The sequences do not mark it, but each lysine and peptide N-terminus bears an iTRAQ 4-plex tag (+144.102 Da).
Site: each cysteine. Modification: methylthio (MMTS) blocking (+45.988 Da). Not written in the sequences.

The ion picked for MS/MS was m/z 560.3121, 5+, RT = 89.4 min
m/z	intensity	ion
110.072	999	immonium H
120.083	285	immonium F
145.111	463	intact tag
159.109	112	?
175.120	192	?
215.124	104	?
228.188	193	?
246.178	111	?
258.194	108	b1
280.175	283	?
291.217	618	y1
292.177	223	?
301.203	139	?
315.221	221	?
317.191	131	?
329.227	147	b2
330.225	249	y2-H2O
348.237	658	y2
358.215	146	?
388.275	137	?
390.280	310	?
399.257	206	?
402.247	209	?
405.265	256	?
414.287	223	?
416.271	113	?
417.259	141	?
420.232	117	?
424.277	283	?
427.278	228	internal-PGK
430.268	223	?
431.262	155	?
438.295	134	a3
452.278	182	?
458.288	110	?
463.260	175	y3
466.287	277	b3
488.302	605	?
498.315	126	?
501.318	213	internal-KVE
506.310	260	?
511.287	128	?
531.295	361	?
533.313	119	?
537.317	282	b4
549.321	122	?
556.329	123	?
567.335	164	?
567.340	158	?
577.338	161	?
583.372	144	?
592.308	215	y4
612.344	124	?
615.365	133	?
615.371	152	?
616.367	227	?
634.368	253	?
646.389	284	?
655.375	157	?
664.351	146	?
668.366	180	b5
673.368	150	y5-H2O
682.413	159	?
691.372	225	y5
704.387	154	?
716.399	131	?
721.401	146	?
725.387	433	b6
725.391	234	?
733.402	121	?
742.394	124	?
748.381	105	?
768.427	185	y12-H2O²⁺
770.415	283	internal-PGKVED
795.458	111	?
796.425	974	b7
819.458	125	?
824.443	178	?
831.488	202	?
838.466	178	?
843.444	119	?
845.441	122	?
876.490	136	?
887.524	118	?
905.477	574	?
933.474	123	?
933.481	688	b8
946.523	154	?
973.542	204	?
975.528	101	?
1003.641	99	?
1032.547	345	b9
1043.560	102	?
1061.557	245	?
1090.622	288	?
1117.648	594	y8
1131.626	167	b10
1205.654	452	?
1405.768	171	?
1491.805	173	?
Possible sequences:
* LAHAMGAHVVLFTTSPGKVEDGK (99%)
Modified residues: only the fixed ones; Chemical formula: C117[13C]9H205N32[15N]3O34S; Theoretical neutral mass: 2796.5322 Da; Mass error: -2.9 ppm; Matched intensity: 41%; Bond coverage: 16 of 22; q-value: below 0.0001; Order not shown by the fragments: L11-S15, P16-K18

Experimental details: Organism of origin: Acidithiobacillus ferrooxidans ATCC 53993. The sample: strain: ATCC 53993; material: cells; itraq mix: control (114), adapted to 100 mM CdSO4 (115), 60 min shock in 75 mM CdSO4 (116). The protease here was trypsin. What were the spectra measured on? TripleTOF 5600.